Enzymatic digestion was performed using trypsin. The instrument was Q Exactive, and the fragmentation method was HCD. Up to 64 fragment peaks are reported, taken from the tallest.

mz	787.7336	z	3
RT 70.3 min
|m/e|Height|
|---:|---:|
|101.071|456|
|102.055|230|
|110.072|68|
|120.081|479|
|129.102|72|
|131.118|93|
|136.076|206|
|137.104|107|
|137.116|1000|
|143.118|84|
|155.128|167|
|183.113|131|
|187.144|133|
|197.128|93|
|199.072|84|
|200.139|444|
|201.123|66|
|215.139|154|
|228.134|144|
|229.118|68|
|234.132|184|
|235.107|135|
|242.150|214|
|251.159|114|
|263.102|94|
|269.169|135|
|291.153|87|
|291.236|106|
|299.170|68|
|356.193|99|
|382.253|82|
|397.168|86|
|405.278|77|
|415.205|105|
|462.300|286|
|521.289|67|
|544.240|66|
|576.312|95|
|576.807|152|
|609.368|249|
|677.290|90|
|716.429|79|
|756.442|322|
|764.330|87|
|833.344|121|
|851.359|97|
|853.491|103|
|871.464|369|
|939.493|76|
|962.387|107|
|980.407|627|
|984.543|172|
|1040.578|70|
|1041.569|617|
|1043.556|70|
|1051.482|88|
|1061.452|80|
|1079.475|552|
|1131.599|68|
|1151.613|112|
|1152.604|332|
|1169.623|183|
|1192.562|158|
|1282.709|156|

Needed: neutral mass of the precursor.
2360.179 Da = 3 × (m/z − 1.00728).

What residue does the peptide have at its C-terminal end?
Lysine (K).

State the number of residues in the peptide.
20 residues.

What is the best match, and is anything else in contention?
K(+8.01)YDFDSSEVLQGLDFFGNK(+8.01)K(+8.01)
Assignment confidence: near certain

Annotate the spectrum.
155.128 is y1, 291.236 is y2, 405.278 is y3, 462.300 is y4, 609.368 is y5, 756.442 is y6, 871.464 is y7, 984.543 is y8, 1041.569 is y9, 521.289 is y9(2+), 1169.623 is y10, 1282.709 is y11, 415.205 is b3, 764.330 is b6, 851.359 is b7, 980.407 is b8, 1079.475 is b9, 1192.562 is b10, 137.116 is y1-H2O, 1151.613 is y10-H2O, 1152.604 is y10-NH3, 576.312 is y10-H2O(2+), 576.807 is y10-NH3(2+), 962.387 is b8-H2O, 1051.482 is a9, 201.123 is internal EV-CO, 229.118 is internal EV, 235.107 is internal DF-CO, 242.150 is internal LQ, 251.159 is internal NK(+8.01), 263.102 is internal DF, 299.170 is internal LQG, 101.071 is Q immonium, 102.055 is E immonium, 120.081 is F immonium, 136.076 is Y immonium

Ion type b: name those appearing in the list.
b3, b6, b7, b8, b9 and b10.

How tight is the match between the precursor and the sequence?
The m/z should be 787.7323 in theory, so the error is +1.6 ppm.

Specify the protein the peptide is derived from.
Probable ATP-dependent RNA helicase DDX52 (DDX52, Q9Y2R4), residues 34 to 53.